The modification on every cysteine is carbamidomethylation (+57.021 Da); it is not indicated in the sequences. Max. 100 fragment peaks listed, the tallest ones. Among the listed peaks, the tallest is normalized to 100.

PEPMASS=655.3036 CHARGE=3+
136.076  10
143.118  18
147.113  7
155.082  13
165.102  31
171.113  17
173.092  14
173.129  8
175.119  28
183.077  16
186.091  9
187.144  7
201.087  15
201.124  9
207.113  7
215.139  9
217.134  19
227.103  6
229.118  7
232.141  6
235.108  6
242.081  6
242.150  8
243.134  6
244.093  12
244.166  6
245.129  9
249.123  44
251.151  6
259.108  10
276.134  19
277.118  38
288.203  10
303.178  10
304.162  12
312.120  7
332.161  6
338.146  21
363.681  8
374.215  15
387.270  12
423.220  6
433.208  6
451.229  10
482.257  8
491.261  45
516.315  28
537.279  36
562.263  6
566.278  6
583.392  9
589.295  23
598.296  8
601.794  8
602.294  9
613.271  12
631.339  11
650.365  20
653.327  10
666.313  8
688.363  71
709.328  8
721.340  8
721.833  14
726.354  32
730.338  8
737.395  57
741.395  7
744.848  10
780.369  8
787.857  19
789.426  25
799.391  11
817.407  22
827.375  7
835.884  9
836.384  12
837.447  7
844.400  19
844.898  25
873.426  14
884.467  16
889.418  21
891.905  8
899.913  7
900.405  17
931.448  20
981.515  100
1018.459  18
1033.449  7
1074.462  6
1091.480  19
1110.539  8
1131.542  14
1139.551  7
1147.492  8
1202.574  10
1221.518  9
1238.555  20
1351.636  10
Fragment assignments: 175.119 is y1 | 304.162 is y2 | 433.208 is y3 | 589.295 is y5 | 726.354 is y6 | 363.681 is y6 2+ | 889.418 is y7 | 1018.459 is y8 | 1131.542 is y9 | 566.278 is y9 2+ | 1202.574 is y10 | 601.794 is y10 2+ | 666.313 is y11 2+ | 730.338 is y12 2+ | 787.857 is y13 2+ | 844.400 is y14 2+ | 277.118 is b2 | 1238.555 is b10 | 709.328 is y6-NH3 | 721.340 is y12-H2O 2+ | 721.833 is y12-NH3 2+ | 835.884 is y14-NH3 2+ | 899.913 is y15-H2O 2+ | 900.405 is y15-NH3 2+ | 259.108 is b2-H2O | 1221.518 is b10-NH3 | 249.123 is a2 | 136.076 is imm(Y) | 602.294 is y10 2+ isotope | 836.384 is y14-NH3 2+ isotope | 844.898 is y14 2+ isotope
Putative peptide: FEIDQEALEYHGVEER
Confidence in the match: confident
Chemical formula: C86H126N22O31; Precursor error: -3.5 ppm; Share of listed intensity explained: 32%; Bonds covered: 13 of 15; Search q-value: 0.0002; Precursor neutral mass: 1962.889 Da

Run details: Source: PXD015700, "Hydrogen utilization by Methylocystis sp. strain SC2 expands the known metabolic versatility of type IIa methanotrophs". Biological source: Methylocystis hydrogenophila. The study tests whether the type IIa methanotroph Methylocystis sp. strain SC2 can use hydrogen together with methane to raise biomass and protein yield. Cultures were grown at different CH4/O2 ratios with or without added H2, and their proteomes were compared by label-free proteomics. Recorded for this sample: strain: SC2; material: cells. Proteolysis: trypsin. The instrument in this experiment was Q Exactive.